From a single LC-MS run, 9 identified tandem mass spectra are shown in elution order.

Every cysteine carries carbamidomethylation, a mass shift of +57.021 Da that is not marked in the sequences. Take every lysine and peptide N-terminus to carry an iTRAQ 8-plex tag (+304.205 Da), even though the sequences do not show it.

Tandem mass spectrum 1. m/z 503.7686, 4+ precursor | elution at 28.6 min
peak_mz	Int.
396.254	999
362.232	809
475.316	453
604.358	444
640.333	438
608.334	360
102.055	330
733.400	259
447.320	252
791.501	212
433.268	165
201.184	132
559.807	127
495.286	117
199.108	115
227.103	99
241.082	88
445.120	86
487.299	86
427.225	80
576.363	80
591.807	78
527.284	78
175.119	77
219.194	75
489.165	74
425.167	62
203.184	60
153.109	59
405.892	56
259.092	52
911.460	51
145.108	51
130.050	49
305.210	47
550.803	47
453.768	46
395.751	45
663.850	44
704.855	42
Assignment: GLEEPEM(ox)DPKSR (0.99)
Interpreted peaks: 175.119 y1 +R | 791.501 y4 +PKS | 396.254 y4 2+ | 453.768 y5 2+ +D | 527.284 y6 2+ +M(ox) | 591.807 y7 2+ +E | 640.333 y8 2+ +P | 427.225 y8 3+ | 704.855 y9 2+ +E | 362.232 b1 +G | 475.316 b2 +L | 604.358 b3 +E | 733.400 b4 +E | 495.286 y6-CH4SO 2+ | 559.807 y7-CH4SO 2+ | 608.334 y8-CH4SO 2+ | 447.320 a2 | 576.363 a3 | 199.108 int(EP-CO) | 227.103 int(EP) | 241.082 int(EE-H2O) | 259.092 int(EE) | 489.165 int(PEM(ox)D) | 102.055 imm(E) | 305.210 whole tag

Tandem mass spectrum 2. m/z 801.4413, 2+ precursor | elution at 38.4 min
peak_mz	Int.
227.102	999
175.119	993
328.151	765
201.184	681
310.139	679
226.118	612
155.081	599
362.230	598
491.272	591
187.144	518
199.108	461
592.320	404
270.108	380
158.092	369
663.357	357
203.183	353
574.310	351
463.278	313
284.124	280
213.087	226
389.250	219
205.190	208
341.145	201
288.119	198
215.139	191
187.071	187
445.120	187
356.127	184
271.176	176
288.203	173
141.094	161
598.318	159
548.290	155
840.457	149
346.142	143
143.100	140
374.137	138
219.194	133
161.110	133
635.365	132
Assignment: GETAVPGAPETLR (0.99)
Interpreted peaks: 175.119 y1 +R | 288.203 y2 +L | 389.250 y3 +T | 840.457 y8 | 362.230 b1 +G | 491.272 b2 +E | 592.320 b3 +T | 663.357 b4 +A | 158.092 y1-NH3 | 271.176 y2-NH3 | 598.318 y5-NH3 | 574.310 b3-H2O | 463.278 a2 | 635.365 a4 | 226.118 int(PGA) | 310.139 int(PET-H2O) | 328.151 int(PET)

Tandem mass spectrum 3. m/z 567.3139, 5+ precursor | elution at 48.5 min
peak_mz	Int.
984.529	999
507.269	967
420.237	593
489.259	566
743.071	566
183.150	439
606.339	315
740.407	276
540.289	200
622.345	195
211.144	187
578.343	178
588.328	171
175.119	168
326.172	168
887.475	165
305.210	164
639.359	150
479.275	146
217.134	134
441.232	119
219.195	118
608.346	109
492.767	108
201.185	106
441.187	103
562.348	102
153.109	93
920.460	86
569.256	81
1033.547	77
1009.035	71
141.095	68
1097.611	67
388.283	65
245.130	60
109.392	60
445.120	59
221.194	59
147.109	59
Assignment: DSVPLDDQEKLPFTVVHER (0.99)
Interpreted peaks: 175.119 y1 +R | 540.289 y4 +VHE | 639.359 y5 +V | 740.407 y6 +T | 887.475 y7 +F | 984.529 y8 +P | 492.767 y8 2+ | 1097.611 y9 +L | 1009.035 y14 2+ | 743.071 y16 3+ +PL | 420.237 b1 +D | 507.269 b2 +S | 606.339 b3 +V | 489.259 b2-H2O | 588.328 b3-H2O | 479.275 a2 | 578.343 a3 | 183.150 int(PL-CO) | 211.144 int(PL) | 217.134 int(PF-CO) | 245.130 int(PF) | 326.172 int(PLD) | 562.348 int(EK) | 569.256 int(PLDDQ) | 305.210 whole tag

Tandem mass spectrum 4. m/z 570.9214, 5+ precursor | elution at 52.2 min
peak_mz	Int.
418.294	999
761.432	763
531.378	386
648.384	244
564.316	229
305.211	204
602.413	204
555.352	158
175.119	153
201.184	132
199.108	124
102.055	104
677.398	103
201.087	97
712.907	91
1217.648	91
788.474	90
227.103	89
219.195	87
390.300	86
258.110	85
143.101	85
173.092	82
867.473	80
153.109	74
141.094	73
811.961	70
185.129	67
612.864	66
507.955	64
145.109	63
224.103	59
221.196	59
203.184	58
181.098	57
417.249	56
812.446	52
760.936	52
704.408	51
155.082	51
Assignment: IIAEGANGPTTPEADKIFLER (0.99)
Interpreted peaks: 175.119 y1 +R | 417.249 y3 +LE | 564.316 y4 +F | 677.398 y5 +I | 555.352 y6 2+ +K | 612.864 y7 2+ +D | 648.384 y8 2+ +A | 712.907 y9 2+ +E | 761.432 y10 2+ +P | 507.955 y10 3+ | 811.961 y11 2+ +T | 418.294 b1 +I | 531.378 b2 +I | 602.413 b3 +A | 788.474 b5 +EG | 1217.648 b18 2+ | 704.408 y9-NH3 2+ | 390.300 a1 | 155.082 int(GP) | 173.092 int(AE-CO) | 181.098 int(PT-H2O) | 185.129 int(IA) | 199.108 int(PT) | 201.087 int(AE) | 227.103 int(PE) | 258.110 int(AEG) | 102.055 imm(E) | 305.211 whole tag

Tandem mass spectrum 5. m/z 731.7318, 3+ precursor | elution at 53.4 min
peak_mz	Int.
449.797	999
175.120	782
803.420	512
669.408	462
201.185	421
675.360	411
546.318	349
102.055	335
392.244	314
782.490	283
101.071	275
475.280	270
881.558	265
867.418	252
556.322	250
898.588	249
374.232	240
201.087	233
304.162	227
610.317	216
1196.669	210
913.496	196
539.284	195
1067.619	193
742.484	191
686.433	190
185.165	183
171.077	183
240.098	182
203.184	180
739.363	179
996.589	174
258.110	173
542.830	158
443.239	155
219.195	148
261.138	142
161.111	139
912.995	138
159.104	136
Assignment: SM(ox)AEQIEADVILLRER (0.99)
Interpreted peaks: 175.120 y1 +R | 304.162 y2 +E | 686.433 y5 +LLR | 898.588 y7 +VI | 449.797 y7 2+ | 542.830 y9 2+ +AD | 392.244 b1 +S | 539.284 b2 +M(ox) | 610.317 b3 +A | 739.363 b4 +E | 867.418 b5 +Q | 443.239 y3-NH3 | 556.322 y4-NH3 | 669.408 y5-NH3 | 782.490 y6-NH3 | 881.558 y7-NH3 | 996.589 y8-NH3 | 1067.619 y9-NH3 | 1196.669 y10-NH3 | 475.280 b2-CH4SO | 546.318 b3-CH4SO | 675.360 b4-CH4SO | 803.420 b5-CH4SO | 201.087 int(AE) | 240.098 int(EQ-H2O) | 258.110 int(EQ) | 101.071 imm(Q) | 102.055 imm(E)

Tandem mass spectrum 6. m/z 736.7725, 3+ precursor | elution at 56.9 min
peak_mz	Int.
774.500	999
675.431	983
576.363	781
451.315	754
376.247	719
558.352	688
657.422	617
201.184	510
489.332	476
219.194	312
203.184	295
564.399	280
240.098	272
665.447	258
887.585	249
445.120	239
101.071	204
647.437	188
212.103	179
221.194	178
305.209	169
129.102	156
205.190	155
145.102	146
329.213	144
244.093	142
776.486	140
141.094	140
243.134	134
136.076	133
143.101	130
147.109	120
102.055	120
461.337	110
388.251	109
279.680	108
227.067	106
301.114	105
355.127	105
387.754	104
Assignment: ALSVVLEQDGVQTLK (0.99)
Interpreted peaks: 451.315 y1 +K | 564.399 y2 +L | 665.447 y3 +T | 376.247 b1 +A | 489.332 b2 +L | 576.363 b3 +S | 675.431 b4 +V | 774.500 b5 +V | 887.585 b6 +L | 647.437 y3-H2O | 776.486 y4-NH3 | 388.251 y4-H2O 2+ | 558.352 b3-H2O | 657.422 b4-H2O | 461.337 a2 | 243.134 int(LE) | 244.093 int(QD) | 301.114 int(QDG) | 101.071 imm(Q) | 102.055 imm(E) | 305.209 whole tag

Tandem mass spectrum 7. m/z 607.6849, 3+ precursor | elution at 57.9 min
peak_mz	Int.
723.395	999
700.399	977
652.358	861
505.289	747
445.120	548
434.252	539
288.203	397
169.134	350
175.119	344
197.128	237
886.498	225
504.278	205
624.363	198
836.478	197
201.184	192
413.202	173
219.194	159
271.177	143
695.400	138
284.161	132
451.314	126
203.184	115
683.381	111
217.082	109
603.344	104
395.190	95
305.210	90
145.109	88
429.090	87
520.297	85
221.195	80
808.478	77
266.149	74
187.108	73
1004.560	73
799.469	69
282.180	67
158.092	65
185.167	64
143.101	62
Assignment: EAFAIVSVPVSEIR (0.99)
Interpreted peaks: 175.119 y1 +R | 288.203 y2 +I | 504.278 y4 +SE | 603.344 y5 +V | 700.399 y6 +P | 799.469 y7 +V | 886.498 y8 +S | 434.252 b1 +E | 505.289 b2 +A | 652.358 b3 +F | 723.395 b4 +A | 836.478 b5 +I | 158.092 y1-NH3 | 271.177 y2-NH3 | 683.381 y6-NH3 | 1004.560 b7-H2O | 624.363 a3 | 695.400 a4 | 808.478 a5 | 169.134 int(VP-CO) | 187.108 int(VS) | 197.128 int(VP) | 217.082 int(SE) | 266.149 int(SVP-H2O) | 284.161 int(SVP) | 413.202 int(PVSE) | 305.210 whole tag

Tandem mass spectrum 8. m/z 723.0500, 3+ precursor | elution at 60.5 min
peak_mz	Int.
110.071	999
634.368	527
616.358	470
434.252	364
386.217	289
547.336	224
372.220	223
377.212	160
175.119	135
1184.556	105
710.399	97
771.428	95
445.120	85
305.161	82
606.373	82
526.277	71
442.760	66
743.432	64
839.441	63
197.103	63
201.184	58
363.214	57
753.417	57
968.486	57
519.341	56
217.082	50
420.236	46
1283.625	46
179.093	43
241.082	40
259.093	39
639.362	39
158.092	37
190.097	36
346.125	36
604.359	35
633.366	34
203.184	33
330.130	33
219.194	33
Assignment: ELSHLVSEEEALGFFR (0.99)
Interpreted peaks: 175.119 y1 +R | 526.277 y4 +GFF | 639.362 y5 +L | 710.399 y6 +A | 839.441 y7 +E | 968.486 y8 +E | 1184.556 y10 +SE | 1283.625 y11 +V | 434.252 b1 +E | 547.336 b2 +L | 634.368 b3 +S | 771.428 b4 +H | 386.217 b4 2+ | 442.760 b5 2+ +L | 158.092 y1-NH3 | 305.161 y2-NH3 | 616.358 b3-H2O | 753.417 b4-H2O | 377.212 b4-H2O 2+ | 519.341 a2 | 606.373 a3 | 743.432 a4 | 217.082 int(SE) | 241.082 int(EE-H2O) | 259.093 int(EE) | 330.130 int(EEA) | 346.125 int(SEE) | 110.071 imm(H)

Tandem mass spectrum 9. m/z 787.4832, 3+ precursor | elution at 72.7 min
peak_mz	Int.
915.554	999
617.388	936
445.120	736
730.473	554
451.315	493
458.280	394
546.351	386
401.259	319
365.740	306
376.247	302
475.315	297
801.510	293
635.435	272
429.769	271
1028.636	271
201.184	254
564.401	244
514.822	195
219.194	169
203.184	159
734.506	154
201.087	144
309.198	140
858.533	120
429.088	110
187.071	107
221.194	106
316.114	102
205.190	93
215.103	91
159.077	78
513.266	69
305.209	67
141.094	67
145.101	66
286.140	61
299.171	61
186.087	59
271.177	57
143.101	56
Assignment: AVAAIAGGLVDAEALVALK (0.99)
Interpreted peaks: 451.315 y1 +K | 564.401 y2 +L | 635.435 y3 +A | 734.506 y4 +V | 376.247 b1 +A | 475.315 b2 +V | 546.351 b3 +A | 617.388 b4 +A | 730.473 b5 +I | 801.510 b6 +A | 858.533 b7 +G | 915.554 b8 +G | 1028.636 b9 +L | 159.077 int(DA-CO) | 186.087 int(AGG) | 187.071 int(DA) | 201.087 int(AE) | 215.103 int(VD) | 286.140 int(VDA) | 299.171 int(IAGG) | 316.114 int(DAE) | 305.209 whole tag

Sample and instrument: Species of origin: Rattus rattus. Conditions of this sample: material: INS-1E insulinoma cells; strain: INS-1E. The digestion used trypsin. The instrument in this experiment was LTQ Orbitrap Velos; ions were fragmented by HCD.